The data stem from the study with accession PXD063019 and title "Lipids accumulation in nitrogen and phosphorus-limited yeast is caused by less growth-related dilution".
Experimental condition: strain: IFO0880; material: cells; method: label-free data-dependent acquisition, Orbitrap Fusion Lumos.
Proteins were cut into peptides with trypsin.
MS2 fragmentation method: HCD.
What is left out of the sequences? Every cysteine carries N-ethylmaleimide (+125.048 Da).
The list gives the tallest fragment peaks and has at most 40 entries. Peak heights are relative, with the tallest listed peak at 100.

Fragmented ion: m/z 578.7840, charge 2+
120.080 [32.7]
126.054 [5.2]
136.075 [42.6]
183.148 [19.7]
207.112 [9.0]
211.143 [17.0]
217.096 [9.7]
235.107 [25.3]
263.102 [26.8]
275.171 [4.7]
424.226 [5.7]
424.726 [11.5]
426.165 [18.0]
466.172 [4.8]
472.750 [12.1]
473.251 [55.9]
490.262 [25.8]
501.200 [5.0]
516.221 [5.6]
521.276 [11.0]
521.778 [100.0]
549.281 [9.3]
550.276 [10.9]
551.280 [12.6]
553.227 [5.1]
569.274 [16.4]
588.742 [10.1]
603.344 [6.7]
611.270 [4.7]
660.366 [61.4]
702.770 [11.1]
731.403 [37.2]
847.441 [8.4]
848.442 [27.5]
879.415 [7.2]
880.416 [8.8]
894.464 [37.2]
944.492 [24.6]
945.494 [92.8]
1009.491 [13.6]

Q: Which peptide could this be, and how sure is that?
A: FDYAGISQQK, confident, 99%

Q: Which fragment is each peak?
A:
m/z 120.080: immonium F
m/z 136.075: immonium Y
m/z 235.107: a2
m/z 263.102: b2
m/z 275.171: y2
m/z 426.165: b3
m/z 490.262: y4
m/z 603.344: y5
m/z 660.366: y6
m/z 731.403: y7
m/z 894.464: y8
m/z 1009.491: y9

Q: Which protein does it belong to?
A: RHTO0S08e03598g1_1 (RHTO0S_08e03598g, A0A061B146, Rhodotorula toruloides), residues 572 to 581 (shared; other genes: 1).

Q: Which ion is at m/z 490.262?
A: The peak at m/z 490.262 is the ion y4, which here means the last 4 residues (SQQK), charge 1+.